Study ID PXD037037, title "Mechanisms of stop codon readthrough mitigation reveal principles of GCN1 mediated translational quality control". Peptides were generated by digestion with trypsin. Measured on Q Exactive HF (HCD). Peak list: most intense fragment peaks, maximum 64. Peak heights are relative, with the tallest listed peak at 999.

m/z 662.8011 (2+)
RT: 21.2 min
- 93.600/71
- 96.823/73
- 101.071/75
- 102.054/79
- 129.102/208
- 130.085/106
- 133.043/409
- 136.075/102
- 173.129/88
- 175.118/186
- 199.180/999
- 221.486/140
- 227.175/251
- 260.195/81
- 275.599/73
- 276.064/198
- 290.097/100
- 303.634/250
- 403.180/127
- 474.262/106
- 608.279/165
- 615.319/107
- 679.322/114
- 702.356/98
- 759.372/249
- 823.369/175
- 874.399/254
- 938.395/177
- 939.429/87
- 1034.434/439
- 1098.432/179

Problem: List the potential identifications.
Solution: IIC[+57.0215]DGSASM[+15.9949]QAR
Estimated probability: 99%

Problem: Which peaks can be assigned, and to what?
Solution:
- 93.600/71 n/a
- 96.823/73 n/a
- 101.071/75 imm. Q
- 102.054/79 n/a
- 129.102/208 n/a
- 130.085/106 n/a
- 133.043/409 imm. C(cam)
- 136.075/102 n/a
- 173.129/88 n/a
- 175.118/186 y1
- 199.180/999 a2
- 221.486/140 n/a
- 227.175/251 b2
- 260.195/81 n/a
- 275.599/73 n/a
- 276.064/198 int. C[+57.0215]D
- 290.097/100 n/a
- 303.634/250 n/a
- 403.180/127 y8-H2O++
- 474.262/106 n/a
- 608.279/165 y5
- 615.319/107 y6-CH4SO
- 679.322/114 y6
- 702.356/98 n/a
- 759.372/249 y8-CH4SO
- 823.369/175 y8
- 874.399/254 y9-CH4SO
- 938.395/177 y9
- 939.429/87 n/a
- 1034.434/439 y10-CH4SO
- 1098.432/179 y10

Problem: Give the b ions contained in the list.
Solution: b2.